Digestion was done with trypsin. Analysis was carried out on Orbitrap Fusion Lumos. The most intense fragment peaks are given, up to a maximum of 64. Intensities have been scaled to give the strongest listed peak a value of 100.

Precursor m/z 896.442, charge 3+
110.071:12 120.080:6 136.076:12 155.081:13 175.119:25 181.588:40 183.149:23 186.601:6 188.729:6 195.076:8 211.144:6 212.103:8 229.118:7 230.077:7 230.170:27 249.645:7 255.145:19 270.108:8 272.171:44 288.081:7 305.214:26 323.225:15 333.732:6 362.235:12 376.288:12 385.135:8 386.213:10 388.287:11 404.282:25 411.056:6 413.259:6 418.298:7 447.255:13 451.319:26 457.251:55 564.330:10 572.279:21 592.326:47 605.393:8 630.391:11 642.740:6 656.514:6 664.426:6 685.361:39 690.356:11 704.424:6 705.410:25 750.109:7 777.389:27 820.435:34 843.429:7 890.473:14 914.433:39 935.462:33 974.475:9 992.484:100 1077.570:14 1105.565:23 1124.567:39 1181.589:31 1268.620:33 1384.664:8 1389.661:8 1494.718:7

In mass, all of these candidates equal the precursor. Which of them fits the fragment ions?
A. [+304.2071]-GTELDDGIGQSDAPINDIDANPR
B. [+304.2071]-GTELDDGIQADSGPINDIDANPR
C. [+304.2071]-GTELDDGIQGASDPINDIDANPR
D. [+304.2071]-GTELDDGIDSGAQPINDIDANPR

(B)
b and y ions that find a matching peak: 15 for A, 17 for B, 15 for C and 15 for D.

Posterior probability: 99%
Explained peaks:
- 155.08: internal GP
- 175.12: y1+
- 183.15: internal PI-CO
- 211.14: internal PI
- 212.10: internal NP
- 229.12: internal LD
- 230.08: internal ND
- 255.15: y2-NH3+
- 272.17: y2+
- 288.08: internal DDG
- 305.21: whole tag
- 362.24: b1+
- 386.21: y3+
- 457.25: y4+
- 564.33: a3+
- 572.28: y5+
- 592.33: b3+
- 685.36: y6+
- 705.41: b4+
- 820.44: b5+
- 914.43: y8+
- 935.46: b6+
- 974.48: b7-H2O+
- 992.48: b7+
- 1077.57: a8+
- 1105.57: b8+
- 1124.57: y10+
- 1181.59: y11+
- 1268.62: y12+